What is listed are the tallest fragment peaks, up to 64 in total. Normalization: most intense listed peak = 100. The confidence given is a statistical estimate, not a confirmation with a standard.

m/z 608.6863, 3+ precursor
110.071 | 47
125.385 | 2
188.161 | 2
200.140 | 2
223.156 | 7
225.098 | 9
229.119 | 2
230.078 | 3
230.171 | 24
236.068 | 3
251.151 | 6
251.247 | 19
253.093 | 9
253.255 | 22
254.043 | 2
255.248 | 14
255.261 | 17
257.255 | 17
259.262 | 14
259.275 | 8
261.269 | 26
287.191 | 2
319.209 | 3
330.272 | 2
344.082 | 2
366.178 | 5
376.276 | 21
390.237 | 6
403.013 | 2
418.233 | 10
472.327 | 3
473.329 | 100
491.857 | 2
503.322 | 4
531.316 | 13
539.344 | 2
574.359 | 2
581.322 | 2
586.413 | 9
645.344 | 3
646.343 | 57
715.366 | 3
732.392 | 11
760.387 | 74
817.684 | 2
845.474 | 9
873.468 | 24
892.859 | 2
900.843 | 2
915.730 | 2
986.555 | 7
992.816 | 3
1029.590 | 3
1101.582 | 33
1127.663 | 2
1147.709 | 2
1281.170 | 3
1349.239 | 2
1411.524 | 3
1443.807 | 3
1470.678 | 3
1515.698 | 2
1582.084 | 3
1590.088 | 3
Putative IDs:
  (+229.16)-GMLDNIIDHLPK(+229.16)	very high
Modified residues: a TMT 6/10/11-plex tag on the N-terminus and a TMT 6/10/11-plex tag on K12
Molecular formula: C76[13C]8H140N18[15N]2O22S
Calculated monoisotopic mass: 1823.0381 Da
Share of listed intensity explained: 70%
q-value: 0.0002
Taxon: Mytilus galloprovincialis
Observed mass: 1823.037 Da
Residues whose order the peaks leave open: none
Fragment ions:
110.071 | 47 = immonium H
125.385 | 2 = unknown
188.161 | 2 = unknown
200.140 | 2 = unknown
223.156 | 7 = internal HL-CO
225.098 | 9 = internal DH-CO
229.119 | 2 = internal LD
230.078 | 3 = internal DN
230.171 | 24 = tag ion
236.068 | 3 = unknown
251.151 | 6 = internal HL
251.247 | 19 = unknown
253.093 | 9 = internal DH
253.255 | 22 = unknown
254.043 | 2 = unknown
255.248 | 14 = unknown
255.261 | 17 = unknown
257.255 | 17 = unknown
259.262 | 14 = unknown
259.275 | 8 = unknown
261.269 | 26 = unknown
287.191 | 2 = b1
319.209 | 3 = unknown
330.272 | 2 = unknown
344.082 | 2 = unknown
366.178 | 5 = internal IDH
376.276 | 21 = y1
390.237 | 6 = a2
403.013 | 2 = unknown
418.233 | 10 = b2
472.327 | 3 = unknown
473.329 | 100 = y2
491.857 | 2 = unknown
503.322 | 4 = a3
531.316 | 13 = b3
539.344 | 2 = unknown
574.359 | 2 = unknown
581.322 | 2 = unknown
586.413 | 9 = y3
645.344 | 3 = unknown
646.343 | 57 = b4
715.366 | 3 = unknown
732.392 | 11 = a5
760.387 | 74 = b5
817.684 | 2 = unknown
845.474 | 9 = a6
873.468 | 24 = b6
892.859 | 2 = unknown
900.843 | 2 = unknown
915.730 | 2 = unknown
986.555 | 7 = b7
992.816 | 3 = unknown
1029.590 | 3 = unknown
1101.582 | 33 = b8
1127.663 | 2 = unknown
1147.709 | 2 = unknown
1281.170 | 3 = unknown
1349.239 | 2 = unknown
1411.524 | 3 = unknown
1443.807 | 3 = unknown
1470.678 | 3 = unknown
1515.698 | 2 = unknown
1582.084 | 3 = unknown
1590.088 | 3 = unknown

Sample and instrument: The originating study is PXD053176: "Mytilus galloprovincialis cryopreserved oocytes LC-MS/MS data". The specimen is from Mytilus galloprovincialis. The sample: material: oocytes; multiplexed conditions: seawater control, DMSO 1.5 M, ethylene glycol 1.5 M, each cryoprotectant with flash freezing or monitored slow freezing; fraction: 5. Digestion enzyme: trypsin. The instrument was LTQ Orbitrap Elite.